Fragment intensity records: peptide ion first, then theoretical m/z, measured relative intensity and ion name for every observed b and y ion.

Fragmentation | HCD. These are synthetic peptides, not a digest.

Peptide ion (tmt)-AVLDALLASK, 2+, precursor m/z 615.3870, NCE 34
147.113 21 y1
234.145 41 y2
305.182 29 y3
418.266 7 y4
628.387 39 b4
699.424 69 b5
812.508 100 b6
925.592 38 b7
996.629 20 b8
1083.661 8 b9

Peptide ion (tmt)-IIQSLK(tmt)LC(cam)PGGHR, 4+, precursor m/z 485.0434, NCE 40
175.119 35 y1
262.140 11 y5++
312.178 3 y2
343.254 52 b1
369.199 5 y3
426.221 23 y4
456.338 48 b2
523.274 100 y5
571.389 82 b6++
577.327 11 y8++
584.397 25 b3
627.931 10 b7++
633.869 2 y9++
671.429 28 b4
677.385 4 y10++
683.304 10 y6
707.946 1 b8++
784.513 6 b5
796.388 6 y7

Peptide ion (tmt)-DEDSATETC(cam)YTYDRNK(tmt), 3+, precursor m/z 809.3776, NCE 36
323.714 100 y3++
345.197 30 b1
376.276 23 y1
462.759 6 y5++
474.240 14 b2
490.319 24 y2
513.282 7 y6++
589.267 77 b3
594.814 7 y7++
646.420 15 y3
674.829 7 y8++
676.299 18 b4
725.353 39 y9++
747.336 27 b5
761.447 5 y4
789.875 9 y10++
840.398 12 y11++
848.383 18 b6
875.917 8 y12++
919.433 48 y13++
924.510 6 y5
968.907 4 b14++
976.947 10 y14++
977.426 31 b7
1025.558 8 y6
1025.928 6 b15++
1041.468 17 y15++
1078.474 10 b8
1188.621 4 y7
1238.504 4 b9
1348.652 4 y8

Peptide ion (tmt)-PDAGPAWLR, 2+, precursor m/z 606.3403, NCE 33
175.119 71 y1
288.203 7 y2
442.250 100 b2
474.282 3 y3
513.287 10 b3
570.308 22 b4
642.372 9 y5
699.394 16 y6
738.398 59 b6
770.431 100 y7
885.458 7 y8
924.478 41 b7
1037.562 24 b8

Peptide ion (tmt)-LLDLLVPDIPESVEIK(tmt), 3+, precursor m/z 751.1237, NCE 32
343.254 1 b1
376.276 29 y1
456.338 2 b2
489.360 26 y2
515.803 41 y7++
571.365 11 b3
572.345 5 y8++
618.402 39 y3
678.385 8 y10++
684.449 24 b4
717.471 12 y4
797.533 62 b5
804.503 22 y5
896.602 100 b6
933.545 9 y6
1030.598 63 y7
1108.682 23 b8
1143.682 2 y8
1221.766 18 b9
1258.709 1 y9
1355.762 12 y10

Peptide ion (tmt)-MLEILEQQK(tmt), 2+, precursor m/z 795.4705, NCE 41
361.211 70 b1
376.276 31 y1
474.295 37 b2
504.334 18 y2
603.337 100 b3
615.369 10 y8++
632.393 15 y3
716.421 35 b4
761.435 12 y4
829.505 17 b5
874.520 10 y5
958.548 10 b6
987.604 4 y6
1086.607 3 b7
1116.646 2 y7
1229.730 2 y8

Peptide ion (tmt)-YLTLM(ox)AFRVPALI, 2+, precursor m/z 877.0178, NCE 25
245.186 4 y2
393.234 26 b1
413.276 29 y4
506.318 21 b2
512.344 9 y5
607.365 12 b3
621.349 10 b8++
668.445 9 y6
670.884 31 b9++
719.410 4 b10++
720.449 11 b4
754.928 25 b11++
811.471 100 b12++
815.514 8 y7
867.485 10 b5
886.551 7 y8
938.522 4 b6
1033.586 5 y9
1085.590 3 b7
1146.670 4 y10
1241.691 3 b8
1247.718 9 y11
1340.760 9 b9
1360.802 7 y12

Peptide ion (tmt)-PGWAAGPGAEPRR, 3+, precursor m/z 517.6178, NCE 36
175.119 100 y1
214.640 47 y3++
331.220 4 y2
384.244 10 b2
391.717 31 y7++
420.228 29 y8++
428.273 21 y3
455.746 10 y9++
557.315 3 y4
570.324 31 b3
628.353 17 y5
641.361 55 b4
685.374 11 y6
688.867 19 b12++
712.398 32 b5
769.419 38 b6
782.427 11 y7
839.448 12 y8
910.485 5 y9
923.494 5 b8
1123.573 12 b10